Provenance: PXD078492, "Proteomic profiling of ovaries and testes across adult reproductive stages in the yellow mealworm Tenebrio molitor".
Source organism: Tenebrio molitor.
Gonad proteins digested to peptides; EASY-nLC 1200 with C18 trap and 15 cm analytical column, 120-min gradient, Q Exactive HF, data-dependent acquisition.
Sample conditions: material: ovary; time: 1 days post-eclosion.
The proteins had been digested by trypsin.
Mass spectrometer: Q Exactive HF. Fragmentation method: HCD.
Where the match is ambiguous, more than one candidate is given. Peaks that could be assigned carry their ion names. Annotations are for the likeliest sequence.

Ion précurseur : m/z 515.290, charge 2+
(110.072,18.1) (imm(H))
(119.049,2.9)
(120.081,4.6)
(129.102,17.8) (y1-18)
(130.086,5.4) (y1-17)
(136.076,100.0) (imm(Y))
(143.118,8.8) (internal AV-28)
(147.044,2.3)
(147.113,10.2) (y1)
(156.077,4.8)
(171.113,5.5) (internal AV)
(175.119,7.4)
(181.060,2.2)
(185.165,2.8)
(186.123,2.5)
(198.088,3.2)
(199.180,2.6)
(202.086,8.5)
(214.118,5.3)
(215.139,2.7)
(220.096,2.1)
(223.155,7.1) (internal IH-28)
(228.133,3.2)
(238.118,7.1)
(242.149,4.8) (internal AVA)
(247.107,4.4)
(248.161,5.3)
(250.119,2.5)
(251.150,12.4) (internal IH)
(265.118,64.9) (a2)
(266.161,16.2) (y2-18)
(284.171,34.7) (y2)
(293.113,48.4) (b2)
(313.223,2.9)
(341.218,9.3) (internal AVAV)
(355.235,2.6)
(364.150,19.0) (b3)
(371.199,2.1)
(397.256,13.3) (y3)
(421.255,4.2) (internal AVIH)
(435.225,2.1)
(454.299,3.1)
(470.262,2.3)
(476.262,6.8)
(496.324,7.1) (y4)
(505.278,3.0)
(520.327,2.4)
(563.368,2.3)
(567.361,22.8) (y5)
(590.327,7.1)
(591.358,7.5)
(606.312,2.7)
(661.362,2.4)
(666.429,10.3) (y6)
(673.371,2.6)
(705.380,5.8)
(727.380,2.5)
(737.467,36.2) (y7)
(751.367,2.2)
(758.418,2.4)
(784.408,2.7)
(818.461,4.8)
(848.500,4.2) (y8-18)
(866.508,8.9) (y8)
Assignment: YEAVAVIHK
Chance of being right: 99%
Mods: none
Explained intensity: 77%
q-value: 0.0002